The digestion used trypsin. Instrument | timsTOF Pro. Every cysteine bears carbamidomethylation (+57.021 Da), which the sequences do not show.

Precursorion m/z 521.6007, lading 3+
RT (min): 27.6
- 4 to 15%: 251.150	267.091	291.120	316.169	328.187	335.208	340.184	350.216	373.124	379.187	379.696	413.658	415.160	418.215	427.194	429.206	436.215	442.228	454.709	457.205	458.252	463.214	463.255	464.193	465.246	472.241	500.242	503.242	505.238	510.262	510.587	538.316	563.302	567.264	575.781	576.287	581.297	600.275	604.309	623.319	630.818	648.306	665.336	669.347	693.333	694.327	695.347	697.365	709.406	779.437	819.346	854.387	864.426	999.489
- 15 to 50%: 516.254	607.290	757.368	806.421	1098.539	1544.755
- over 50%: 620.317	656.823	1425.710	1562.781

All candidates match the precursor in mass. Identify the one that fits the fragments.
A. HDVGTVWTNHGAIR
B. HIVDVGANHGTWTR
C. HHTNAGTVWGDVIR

The peptide is HIVDVGANHGTWTR (B). Counting the matched b and y ions gives 1 for A, 16 for B and 1 for C.

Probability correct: 0.99
Fragment assignments:
- 251.150: b2
- 328.187: int(IVD)
- 350.216: b3
- 379.187: y6(2+)
- 436.215: y7(2+)
- 463.214: y8-NH3(2+)
- 465.246: b4
- 472.241: b9(2+)
- 500.242: y9(2+)
- 563.302: y4
- 607.290: y11(2+)
- 620.317: y5
- 648.306: y12-NH3(2+)
- 656.823: y12(2+)
- 757.368: y6
- 806.421: b8
- 854.387: y7-NH3
- 999.489: y9
- 1098.539: y10
- 1425.710: y13
- 1562.781: precursor